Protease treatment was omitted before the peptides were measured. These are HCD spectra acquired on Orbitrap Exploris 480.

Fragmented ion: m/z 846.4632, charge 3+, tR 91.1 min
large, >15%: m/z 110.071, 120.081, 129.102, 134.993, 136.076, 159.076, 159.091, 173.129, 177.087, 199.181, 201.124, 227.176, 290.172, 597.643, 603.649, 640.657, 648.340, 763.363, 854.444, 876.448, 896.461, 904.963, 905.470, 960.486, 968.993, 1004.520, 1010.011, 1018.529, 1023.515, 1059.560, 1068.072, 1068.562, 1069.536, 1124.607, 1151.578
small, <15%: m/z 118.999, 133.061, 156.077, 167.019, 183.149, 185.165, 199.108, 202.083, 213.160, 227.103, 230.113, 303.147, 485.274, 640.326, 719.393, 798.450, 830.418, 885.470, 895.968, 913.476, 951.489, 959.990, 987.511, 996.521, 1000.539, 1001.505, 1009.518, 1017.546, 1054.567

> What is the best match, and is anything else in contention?
KDQIYDIFQKLNSNTQVVLLSA
ID confidence: fairly confident

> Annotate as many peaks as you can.
177.087: y2
290.172: y3
485.274: b4
648.340: b5
763.363: b6
876.448: b7
1023.515: b8
1151.578: b9
854.444: b14(2+)
904.963: b15(2+)
968.993: b16(2+)
1018.529: b17(2+)
1068.072: b18(2+)
1124.607: b19(2+)
159.076: y2-H2O
227.103: b2-NH3
895.968: b15-H2O(2+)
896.461: b15-NH3(2+)
959.990: b16-H2O(2+)
960.486: b16-NH3(2+)
1009.518: b17-H2O(2+)
1010.011: b17-NH3(2+)
1059.560: b18-NH3(2+)
173.129: internal LS-CO
185.165: internal VL-CO
199.181: internal LL-CO
201.124: internal LS
202.083: internal NS
213.160: internal VL
227.176: internal LL
230.113: internal TQ
120.081: imm. F
136.076: imm. Y
905.470: b15(2+) 13C